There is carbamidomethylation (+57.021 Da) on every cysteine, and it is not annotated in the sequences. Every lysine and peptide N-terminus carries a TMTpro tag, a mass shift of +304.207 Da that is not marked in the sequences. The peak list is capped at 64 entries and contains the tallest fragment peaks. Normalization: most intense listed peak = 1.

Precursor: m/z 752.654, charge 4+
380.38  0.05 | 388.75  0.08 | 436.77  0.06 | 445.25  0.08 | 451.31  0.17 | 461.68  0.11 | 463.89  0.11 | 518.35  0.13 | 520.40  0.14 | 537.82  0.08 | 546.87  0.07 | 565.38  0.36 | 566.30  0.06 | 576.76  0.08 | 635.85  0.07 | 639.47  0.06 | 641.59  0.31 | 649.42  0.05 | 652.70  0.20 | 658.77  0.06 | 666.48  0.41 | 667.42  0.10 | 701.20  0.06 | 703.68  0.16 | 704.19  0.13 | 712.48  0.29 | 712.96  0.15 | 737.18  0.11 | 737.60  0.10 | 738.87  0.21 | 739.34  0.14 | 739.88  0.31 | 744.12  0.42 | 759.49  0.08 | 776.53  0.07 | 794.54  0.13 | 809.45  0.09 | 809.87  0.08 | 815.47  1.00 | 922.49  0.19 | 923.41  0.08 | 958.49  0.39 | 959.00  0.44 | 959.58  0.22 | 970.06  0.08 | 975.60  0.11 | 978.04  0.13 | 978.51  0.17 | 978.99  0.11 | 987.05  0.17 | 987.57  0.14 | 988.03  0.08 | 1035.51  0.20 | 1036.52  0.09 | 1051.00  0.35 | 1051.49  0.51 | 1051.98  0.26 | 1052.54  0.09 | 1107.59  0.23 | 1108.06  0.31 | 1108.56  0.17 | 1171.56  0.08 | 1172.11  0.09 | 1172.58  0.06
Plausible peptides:
- AAECADLPLTWHFVGQLQTNK | near certain
PTMs: only the fixed ones
Formula: C123[13C]14H213N31[15N]4O38S
Intensity explained: 33%
Bonds covered: 8 of 20
Protein's organism: Streptomyces formicae
Precursor neutral mass: 3006.587 Da
Marked peaks: [(1051.49, "b16 2+"), (666.48, "y3"), (958.49, "b14 2+"), (565.38, "y2"), (1108.06, "b17 2+"), (1035.51, "b7"), (922.49, "b6"), (987.05, "b15 2+ or y14 2+"), (451.31, "y1"), (794.54, "y4"), (518.35, "y6 2+ or b7 2+"), (978.04, "b15-H2O 2+ or y14-H2O 2+"), (667.42, "y3 isotope"), (1036.52, "b7 isotope"), (923.41, "b6 isotope"), (1171.56, "b18 2+"), (546.87, "y7 2+"), (776.53, "y4-H2O"), (566.30, "y2 isotope"), (649.42, "y3-NH3")]

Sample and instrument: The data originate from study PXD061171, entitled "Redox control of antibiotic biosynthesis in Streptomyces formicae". The sample was sourced from Streptomyces formicae. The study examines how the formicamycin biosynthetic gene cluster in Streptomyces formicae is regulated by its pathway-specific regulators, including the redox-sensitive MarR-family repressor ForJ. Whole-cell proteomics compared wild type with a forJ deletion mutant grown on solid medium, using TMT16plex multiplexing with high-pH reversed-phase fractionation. Sample conditions: material: whole-cell biomass; medium: SFM agar; time: 5 days growth. Digestion enzyme: trypsin. The peptide ions were fragmented by CID; the mass spectrometer was Orbitrap Eclipse. Fragment masses are of low resolution, good to about 0.5 m/z.